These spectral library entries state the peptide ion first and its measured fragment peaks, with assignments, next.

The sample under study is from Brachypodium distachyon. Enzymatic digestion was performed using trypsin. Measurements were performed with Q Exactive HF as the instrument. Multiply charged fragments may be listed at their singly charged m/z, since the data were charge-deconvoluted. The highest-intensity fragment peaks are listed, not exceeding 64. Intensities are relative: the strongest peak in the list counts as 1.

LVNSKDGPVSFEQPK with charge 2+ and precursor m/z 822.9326
110.072;0.181
129.102;0.583 <y1-H2O>
147.113;0.177 <y1>
175.119;0.112
185.165;0.463 <a2>
195.088;0.228
202.082;0.106 <int. NS>
213.160;0.338 <b2>
216.134;0.094 <int. SK>
226.155;0.198 <y2-H2O>
244.166;1.000 <y2>
260.108;0.082
290.161;0.173
299.173;0.132
308.171;0.306
312.167;0.069 <int. NSK-H2O>
313.149;0.140
327.203;0.238 <b3>
330.178;0.100 <int. NSK>
354.214;0.134 <y3-H2O>
355.197;0.186 <y3-NH3>
372.224;0.090 <y3>
389.194;0.237
414.235;0.092 <b4>
436.230;0.190
437.234;0.263
445.209;0.092
446.212;0.140
501.268;0.066 <y4>
507.304;0.060
508.313;0.101
514.262;0.105
535.300;0.163
536.304;0.272
639.342;0.068 <b6-H2O>
648.337;0.158 <y5>
657.357;0.231 <b6>
664.343;0.082
665.345;0.349
682.371;0.181
714.381;0.066 <b7>
735.368;0.346 <y6>
749.359;0.092
761.421;0.087
766.387;0.122 <y14(2+)>
777.377;0.186
779.424;0.498
794.396;0.470
804.396;0.328
805.391;0.482
806.381;0.107
931.485;0.218 <y8>
988.510;0.787 <y9>
1103.536;0.783 <y10>
1189.545;0.076
1231.632;0.330 <y11>
1259.609;0.077
1273.635;0.082 <b12>
1318.670;0.343 <y12>
1401.698;0.119 <b13>
1415.690;0.096 <y13-NH3>
1432.708;0.515 <y13>
1433.692;0.084
1626.833;0.263
Chance of being right: 99%